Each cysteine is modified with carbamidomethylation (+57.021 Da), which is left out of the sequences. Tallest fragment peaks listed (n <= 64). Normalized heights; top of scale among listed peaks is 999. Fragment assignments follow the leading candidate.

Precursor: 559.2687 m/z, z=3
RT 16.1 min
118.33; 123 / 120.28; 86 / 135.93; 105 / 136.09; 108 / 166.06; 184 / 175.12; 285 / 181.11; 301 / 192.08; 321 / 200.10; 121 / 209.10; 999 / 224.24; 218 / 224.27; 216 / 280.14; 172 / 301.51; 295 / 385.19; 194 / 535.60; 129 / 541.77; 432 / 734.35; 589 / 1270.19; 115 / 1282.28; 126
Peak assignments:
ion	m/z
y1 +R	175.12
y6++	385.19
y9++ +LAE	541.77
y13++	734.35
b2 +AH	209.10
b3 +A	280.14
a2	181.11
internal-AQ	200.10
Assignment: AHAQADLAEHGDERR
Confidence: strong
PTMs: none
Formula: C67H106N26O25
Theoretical neutral mass: 1674.7822 Da
Mass error: +1.2 ppm
Matched intensity: 60%
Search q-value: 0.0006
Protein: Cobaltochelatase subunit CobN (cobN, A0ABY6I545)
Residues the ladder does not order: A1-H2, Q4-D6, L7-E9, H10-R14

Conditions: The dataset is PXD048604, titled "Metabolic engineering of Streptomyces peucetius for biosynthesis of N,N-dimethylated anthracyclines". The sample originates from Streptomyces peucetius subsp. caesius. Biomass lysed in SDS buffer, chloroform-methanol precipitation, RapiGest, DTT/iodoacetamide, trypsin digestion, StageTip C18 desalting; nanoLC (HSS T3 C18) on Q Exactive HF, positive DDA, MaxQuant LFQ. Protein digestion was performed with trypsin. Spectra were acquired by HCD fragmentation; the instrument was Q Exactive HF.